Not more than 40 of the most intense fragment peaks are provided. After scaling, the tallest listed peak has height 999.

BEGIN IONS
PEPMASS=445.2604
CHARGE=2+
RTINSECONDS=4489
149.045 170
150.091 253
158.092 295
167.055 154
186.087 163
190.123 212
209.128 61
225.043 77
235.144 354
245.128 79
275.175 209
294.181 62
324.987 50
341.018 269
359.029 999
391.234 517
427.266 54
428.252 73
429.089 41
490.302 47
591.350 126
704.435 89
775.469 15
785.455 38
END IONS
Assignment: NAITVPFK
Confidence: confident, 99%
Modifications: none | Chemical formula: C42H68N10O11 | Calculated mass: 888.5069 Da | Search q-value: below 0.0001 | Observed mass: 888.506 Da
Interpreted peaks: a2 158.092; b2 186.087; y2 294.181; y3 391.234; y4 490.302; y5 591.350; y6 704.435; y7 775.469

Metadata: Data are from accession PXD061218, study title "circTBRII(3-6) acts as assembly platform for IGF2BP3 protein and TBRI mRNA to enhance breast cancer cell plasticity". The origin of the sample is Homo sapiens. Recorded for this sample: strain: MDA-MB-231; material: cell lysate; extract: RNA pull-down with biotinylated antisense probe, on-bead tryptic digest. Proteins were digested with trypsin. Acquired on Orbitrap Exploris 480 with HCD.